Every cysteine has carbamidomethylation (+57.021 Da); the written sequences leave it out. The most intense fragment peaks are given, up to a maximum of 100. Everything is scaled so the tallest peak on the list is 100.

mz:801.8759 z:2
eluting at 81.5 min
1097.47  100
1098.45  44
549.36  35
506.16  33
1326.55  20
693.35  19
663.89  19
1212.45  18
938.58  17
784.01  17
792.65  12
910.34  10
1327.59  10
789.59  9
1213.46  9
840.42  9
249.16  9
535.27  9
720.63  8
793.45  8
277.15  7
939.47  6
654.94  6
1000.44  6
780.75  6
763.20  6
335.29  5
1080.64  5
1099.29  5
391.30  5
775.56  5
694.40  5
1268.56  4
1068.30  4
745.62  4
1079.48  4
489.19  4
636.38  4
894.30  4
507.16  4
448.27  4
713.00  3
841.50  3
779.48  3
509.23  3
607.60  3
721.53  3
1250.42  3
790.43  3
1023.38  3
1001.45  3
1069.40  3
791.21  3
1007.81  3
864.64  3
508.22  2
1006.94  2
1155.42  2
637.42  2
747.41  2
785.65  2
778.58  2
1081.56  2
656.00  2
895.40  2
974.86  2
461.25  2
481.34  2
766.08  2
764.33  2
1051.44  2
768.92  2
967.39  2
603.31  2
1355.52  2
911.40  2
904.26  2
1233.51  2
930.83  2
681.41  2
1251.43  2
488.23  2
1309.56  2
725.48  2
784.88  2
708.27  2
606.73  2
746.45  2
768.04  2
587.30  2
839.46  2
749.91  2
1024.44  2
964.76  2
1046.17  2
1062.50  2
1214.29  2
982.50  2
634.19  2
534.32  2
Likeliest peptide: YLNDPCFGTSLSTK (near certain)
Modified residues: only the fixed ones | Precursor error: -1.4 ppm | Bonds covered: 12 of 13 | Neutral mass: 1601.737 Da | Residues whose order the peaks leave open: T13-K14
Annotation:
- y3+ +STK, 335.29
- y4+ +L, 448.27
- y5+ +S, 535.27
- y6+ +T, 636.38
- y7+ +G, 693.35
- y8+ +F, 840.42
- y9+ +C, 1000.44
- y10+ +P, 1097.47
- y10++, 549.36
- y11+ +D, 1212.45
- y12+ +N, 1326.55
- y12++, 663.89
- y13++ +L, 720.63
- b2+ +YL, 277.15
- b3+ +N, 391.30
- b4+ +D, 506.16
- b6+ +PC, 763.20
- b7+ +F, 910.34
- b8+ +G, 967.39
- b9+ +T, 1068.30
- b10+ +S, 1155.42
- b11+ +L, 1268.56
- b12+ +S, 1355.52
- y10-H2O+, 1079.48
- b4-NH3+, 489.19
- b11-H2O+, 1250.42
- a2+, 249.16
- parent-H2O++, 792.65
- b4+ iso1, 507.16
- y7+ iso1, 694.40
- b6+ iso1, 764.33
- y8+ iso1, 841.50
- b7+ iso1, 911.40
- y9+ iso1, 1001.45
- b9+ iso1, 1069.40
- y10+ iso1, 1098.45
- y11+ iso1, 1213.46
- y12+ iso1, 1327.59

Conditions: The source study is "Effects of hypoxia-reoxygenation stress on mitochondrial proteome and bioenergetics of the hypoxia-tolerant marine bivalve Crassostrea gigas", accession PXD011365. Origin (species): Magallana gigas. The study asks how hypoxia-reoxygenation stress changes mitochondrial function and the mitochondrial proteome and phosphoproteome of the hypoxia-tolerant Pacific oyster. Gill mitochondria from oysters exposed to normoxia (control), 24 h hypoxia, or hypoxia followed by 1 h reoxygenation were analysed. Total mitochondrial proteome (n=3 per condition) and phosphoprotein-enriched fractions (n=5 per condition) were measured. Recorded for this sample: material: gill mitochondria; extract: phosphoprotein-enriched mitochondrial proteins. Proteins were cut into peptides with trypsin. The fragmentation method was CID. Fragment m/z values are accurate only to about 0.5.